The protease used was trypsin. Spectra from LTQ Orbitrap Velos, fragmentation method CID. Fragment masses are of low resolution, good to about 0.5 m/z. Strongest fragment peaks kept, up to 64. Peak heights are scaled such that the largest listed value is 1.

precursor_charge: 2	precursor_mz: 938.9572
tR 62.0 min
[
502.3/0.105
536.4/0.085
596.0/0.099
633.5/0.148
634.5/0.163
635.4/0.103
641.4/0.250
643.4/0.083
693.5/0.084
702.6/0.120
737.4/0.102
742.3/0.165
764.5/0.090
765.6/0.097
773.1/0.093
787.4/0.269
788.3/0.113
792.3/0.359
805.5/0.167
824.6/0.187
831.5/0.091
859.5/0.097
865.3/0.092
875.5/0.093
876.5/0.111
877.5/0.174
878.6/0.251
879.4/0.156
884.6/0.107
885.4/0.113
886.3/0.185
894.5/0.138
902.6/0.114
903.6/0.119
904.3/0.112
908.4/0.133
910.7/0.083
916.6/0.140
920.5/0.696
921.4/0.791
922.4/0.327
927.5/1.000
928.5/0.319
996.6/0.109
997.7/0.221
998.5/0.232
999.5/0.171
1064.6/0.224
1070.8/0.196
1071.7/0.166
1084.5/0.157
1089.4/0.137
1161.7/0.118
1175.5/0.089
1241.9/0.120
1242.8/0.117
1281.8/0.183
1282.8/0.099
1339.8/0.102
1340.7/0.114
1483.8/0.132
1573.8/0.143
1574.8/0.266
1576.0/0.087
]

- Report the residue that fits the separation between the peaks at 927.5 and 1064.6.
  Between the peaks lies a gap of 137.1, matching histidine (H), for which the residue mass is 137.1.

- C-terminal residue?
  Arginine (R).

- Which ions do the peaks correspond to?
  502.3 [y4]; 641.4 [y11²⁺]; 702.6 [y6]; 742.3 [y13²⁺]; 792.3 [y14²⁺]; 927.5 [y8]; 928.5 [y8 iso1]; 1064.6 [y9]; 1175.5 [b10]; 1281.8 [y11]; 1282.8 [y11 iso1]; 1483.8 [y13]

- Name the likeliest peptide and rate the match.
  1. FFVSDGC(cam)HPQTVEVVR, probability 0.99

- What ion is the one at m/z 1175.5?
  What appears at m/z 1175.5 is b10, namely the first 10 residues (FFVSDGCHPQ), charge 1+.

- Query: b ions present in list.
  b10.

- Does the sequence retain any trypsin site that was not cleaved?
  Count: 0.

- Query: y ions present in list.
  y4, y6, y8, y9, y11, y13 and y14.